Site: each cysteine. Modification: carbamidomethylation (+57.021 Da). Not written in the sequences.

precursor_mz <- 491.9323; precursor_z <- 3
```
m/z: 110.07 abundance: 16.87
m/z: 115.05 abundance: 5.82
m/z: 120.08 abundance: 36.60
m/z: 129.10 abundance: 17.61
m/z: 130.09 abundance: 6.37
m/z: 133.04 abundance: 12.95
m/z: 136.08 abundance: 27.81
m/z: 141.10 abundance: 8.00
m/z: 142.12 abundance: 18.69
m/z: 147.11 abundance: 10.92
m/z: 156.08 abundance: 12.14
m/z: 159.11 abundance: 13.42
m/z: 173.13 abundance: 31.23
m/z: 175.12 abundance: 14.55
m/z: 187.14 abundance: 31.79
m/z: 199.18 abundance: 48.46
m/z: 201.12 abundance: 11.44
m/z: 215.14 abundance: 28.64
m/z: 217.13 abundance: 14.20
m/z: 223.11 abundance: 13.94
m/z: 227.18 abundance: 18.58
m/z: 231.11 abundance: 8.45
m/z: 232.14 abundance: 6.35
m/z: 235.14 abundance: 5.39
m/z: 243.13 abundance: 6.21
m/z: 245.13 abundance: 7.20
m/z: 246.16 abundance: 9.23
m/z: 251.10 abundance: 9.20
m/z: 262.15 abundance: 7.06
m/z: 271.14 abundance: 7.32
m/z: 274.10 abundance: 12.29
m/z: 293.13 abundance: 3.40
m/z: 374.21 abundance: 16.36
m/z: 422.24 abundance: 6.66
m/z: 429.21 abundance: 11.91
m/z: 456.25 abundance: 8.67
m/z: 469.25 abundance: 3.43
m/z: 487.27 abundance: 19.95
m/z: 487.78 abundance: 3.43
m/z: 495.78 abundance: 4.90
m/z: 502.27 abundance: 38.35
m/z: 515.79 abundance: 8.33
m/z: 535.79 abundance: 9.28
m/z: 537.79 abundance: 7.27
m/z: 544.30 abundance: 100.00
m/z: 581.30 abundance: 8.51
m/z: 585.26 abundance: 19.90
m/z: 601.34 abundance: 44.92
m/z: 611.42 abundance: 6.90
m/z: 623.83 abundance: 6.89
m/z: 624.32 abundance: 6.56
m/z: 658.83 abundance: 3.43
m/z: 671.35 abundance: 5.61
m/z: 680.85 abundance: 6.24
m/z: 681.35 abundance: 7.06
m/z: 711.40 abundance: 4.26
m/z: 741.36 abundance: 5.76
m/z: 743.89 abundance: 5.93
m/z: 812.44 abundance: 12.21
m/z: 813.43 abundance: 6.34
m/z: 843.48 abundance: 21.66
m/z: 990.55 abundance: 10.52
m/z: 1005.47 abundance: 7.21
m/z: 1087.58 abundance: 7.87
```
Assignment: ITGDPFK[+114.0429]VQQAR (confidence 0.99)
PTMs: a diglycine remnant of ubiquitin on K7
Calculated mass: 1472.7736 Da
Bonds covered: 10 of 11
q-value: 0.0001
Source protein: Far upstream element (FUSE) binding protein 3 (Fubp3, Q3TIX6)
Position in protein: 214-225
Stretches of unproven order: G3-D4
Fragment annotation: 544.30 is y8(2+) | 601.34 is y5 | 502.27 is y4 | 120.08 is imm. F | 187.14 is a2 | 215.14 is b2 | 843.48 is y6 | 374.21 is y3 | 175.12 is y1 | 217.13 is int PF-CO | 274.10 is int TGD | 990.55 is y7 | 535.79 is y8-NH3(2+) | 246.16 is y2 | 245.13 is int PF | 681.35 is y11(2+) isotope | 422.24 is y6(2+) | 680.85 is y11(2+) | 495.78 is y7(2+)

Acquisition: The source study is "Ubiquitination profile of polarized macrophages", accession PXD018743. The specimen is from Mus musculus. Conditions of this sample: material: macrophages; treatment: interleukin-4; extract: K-ε-GG ubiquitin remnant peptide enrichment. Cleavage enzyme: trypsin. The measurements used Q Exactive as the mass spectrometer and HCD for fragmentation.